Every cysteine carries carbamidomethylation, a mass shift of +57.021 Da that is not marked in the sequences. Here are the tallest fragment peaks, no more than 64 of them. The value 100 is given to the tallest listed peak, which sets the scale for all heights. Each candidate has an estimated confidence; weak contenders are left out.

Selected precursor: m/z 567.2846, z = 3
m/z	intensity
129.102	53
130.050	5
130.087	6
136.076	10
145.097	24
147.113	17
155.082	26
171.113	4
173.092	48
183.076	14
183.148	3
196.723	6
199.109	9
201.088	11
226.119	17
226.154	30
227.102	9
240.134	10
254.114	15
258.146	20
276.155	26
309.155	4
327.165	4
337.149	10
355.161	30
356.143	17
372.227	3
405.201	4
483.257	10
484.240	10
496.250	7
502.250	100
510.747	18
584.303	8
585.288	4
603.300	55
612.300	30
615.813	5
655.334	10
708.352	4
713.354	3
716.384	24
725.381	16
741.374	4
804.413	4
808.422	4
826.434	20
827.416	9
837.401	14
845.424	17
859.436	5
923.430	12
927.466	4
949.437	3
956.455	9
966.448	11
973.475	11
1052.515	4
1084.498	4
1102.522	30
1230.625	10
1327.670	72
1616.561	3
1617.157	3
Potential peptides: {"EAATPKEQELTPEEK": "very strong, 99%"}
Molecular formula: C72H118N18O29 | Intensity explained: 78% | Cleavages seen: 12 of 14 | Protein match: PWWP domain-containing protein (SMACR_04341, A0A8S9A1I4) | Residues: 421-435 | Taxon: Sordaria macrospora | Order not shown by the fragments: E1-A2, A3-T4
Ions assigned: 502.250 [y4], 1327.670 [y11], 603.300 [y5], 129.102 [y1-H2O], 173.092 [a2], 226.154 [internal PK], 355.161 [b4-H2O], 612.300 [internal PKEQE], 1102.522 [y9], 276.155 [y2], 716.384 [y6], 258.146 [y2-H2O], 147.113 [y1], 845.424 [y7], 356.143 [internal PEE], 725.381 [internal PKEQEL], 254.114 [b3-H2O], 183.076 [b2-H2O], 837.401 [b8-H2O], 201.088 [b2], 966.448 [b9-H2O], 973.475 [y8], 1230.625 [y10], 483.257 [internal PKEQ], 484.240 [y4-H2O], 655.334 [y11-H2O++], 827.416 [y7-H2O], 227.102 [internal PE], 199.109 [internal TP], 956.455 [y8-NH3], 130.087 [y1-NH3], 615.813 [y10++], 405.201 [y3], 741.374 [y13-H2O++], 585.288 [y5-H2O], 1084.498 [y9-H2O], 171.113 [internal TP-CO]

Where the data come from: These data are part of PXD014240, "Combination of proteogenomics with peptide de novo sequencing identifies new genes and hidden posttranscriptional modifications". The biological material was derived from Sordaria macrospora. Experimental condition: strain: R19027 (wild type); genotype: wild type; genome: PRJNA391581; material: mycelium; time: 7 days; medium: BMM liquid medium; method: trypsin digestion, pH 8. Proteins were cut into peptides with trypsin.